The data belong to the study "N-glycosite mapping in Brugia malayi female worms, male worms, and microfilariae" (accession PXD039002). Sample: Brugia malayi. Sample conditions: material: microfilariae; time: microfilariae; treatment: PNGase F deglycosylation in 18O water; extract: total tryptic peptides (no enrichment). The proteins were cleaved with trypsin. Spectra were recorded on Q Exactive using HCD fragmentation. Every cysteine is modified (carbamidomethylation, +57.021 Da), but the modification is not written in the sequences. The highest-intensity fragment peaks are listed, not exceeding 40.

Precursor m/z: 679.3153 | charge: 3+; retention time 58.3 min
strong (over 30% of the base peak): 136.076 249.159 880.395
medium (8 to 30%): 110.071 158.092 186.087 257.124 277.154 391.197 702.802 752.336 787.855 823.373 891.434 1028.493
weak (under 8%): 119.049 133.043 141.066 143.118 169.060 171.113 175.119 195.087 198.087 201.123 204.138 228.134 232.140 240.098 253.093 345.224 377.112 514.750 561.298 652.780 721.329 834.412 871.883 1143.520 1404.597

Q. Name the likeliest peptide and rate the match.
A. YINAAVTCDHGLCSEIGR 0.99

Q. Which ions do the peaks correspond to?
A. imm. H 110.071; imm. C(cam) 133.043; imm. Y 136.076; int. AV-CO 143.118; y1-NH3 158.092; int. AV 171.113; y1 175.119; int. NA 186.087; int. HG 195.087; int. VT 201.123; int. IN 228.134; y2 232.140; a2 249.159; int. DH 253.093; int. NAA 257.124; b2 277.154; y3 345.224; int. TCD 377.112; b3 391.197; y9^2 514.750; y5 561.298; y12^2 702.802; y6 721.329; y13^2 752.336; y14^2 787.855; y15^2 823.373; y7 834.412; y16-NH3^2 871.883; y16^2 880.395; y8 891.434; y9 1028.493; y10 1143.520; y12 1404.597

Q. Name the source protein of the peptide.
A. Gamma-glutamyl transpeptidase (O97392), residues 46 to 63 (shared; other genes: 1).

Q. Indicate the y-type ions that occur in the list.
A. y1, y2, y3, y5, y6, y7, y8, y9, y10, y12, y13, y14, y15 and y16.

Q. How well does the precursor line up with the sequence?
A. Computed m/z 679.3157, giving -0.5 ppm error.